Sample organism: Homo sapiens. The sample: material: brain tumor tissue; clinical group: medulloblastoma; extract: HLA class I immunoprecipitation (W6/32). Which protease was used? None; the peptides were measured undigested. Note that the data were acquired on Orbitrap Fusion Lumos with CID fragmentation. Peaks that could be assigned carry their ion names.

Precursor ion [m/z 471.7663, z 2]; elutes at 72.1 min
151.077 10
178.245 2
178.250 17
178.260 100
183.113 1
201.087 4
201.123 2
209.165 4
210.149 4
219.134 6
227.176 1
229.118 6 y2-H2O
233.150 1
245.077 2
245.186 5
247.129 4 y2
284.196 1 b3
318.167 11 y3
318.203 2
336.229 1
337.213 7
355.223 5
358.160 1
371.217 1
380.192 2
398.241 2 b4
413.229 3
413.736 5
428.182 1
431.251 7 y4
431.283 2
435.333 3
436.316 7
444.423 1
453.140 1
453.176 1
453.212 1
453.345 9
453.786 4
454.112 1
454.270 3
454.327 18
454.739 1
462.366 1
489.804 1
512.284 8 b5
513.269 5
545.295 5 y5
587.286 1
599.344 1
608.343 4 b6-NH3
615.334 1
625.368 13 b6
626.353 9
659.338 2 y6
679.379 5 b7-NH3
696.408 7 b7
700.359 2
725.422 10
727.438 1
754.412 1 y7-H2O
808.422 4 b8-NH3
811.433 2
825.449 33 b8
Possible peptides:
1. GLLNNIAEV (99%)
Formula: C41H71N11O14 | Precursor mass error: -0.2 ppm | Intensity explained: 29% | Bond coverage: 6 of 8 | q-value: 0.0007 | Precursor neutral mass: 941.518 Da | Stretches of unproven order: G1-L3